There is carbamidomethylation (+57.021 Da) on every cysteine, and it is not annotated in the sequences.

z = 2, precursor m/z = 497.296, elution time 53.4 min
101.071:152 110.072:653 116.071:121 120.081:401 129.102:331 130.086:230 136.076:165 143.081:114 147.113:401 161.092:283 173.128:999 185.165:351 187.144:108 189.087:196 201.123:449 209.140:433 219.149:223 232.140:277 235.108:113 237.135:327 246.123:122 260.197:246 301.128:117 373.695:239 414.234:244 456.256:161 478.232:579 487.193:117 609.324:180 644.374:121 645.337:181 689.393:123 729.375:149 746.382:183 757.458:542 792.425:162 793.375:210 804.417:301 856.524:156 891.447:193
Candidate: HVILLADGR (confidence 99%)
Molecular formula: C44H76N14O12
Calculated monoisotopic mass: 992.5767 Da
Cleavages seen: 4 of 8
From protein: Adenosylhomocysteinase (SAH1, P83783)
Species: Candida albicans
Peak assignments:
110.072 → Imm-H
209.140 → a2
232.140 → y2
237.135 → b2
644.374 → y6
757.458 → y7
856.524 → y8

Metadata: Peptides were generated by digestion with trypsin. Fragmentation used: HCD.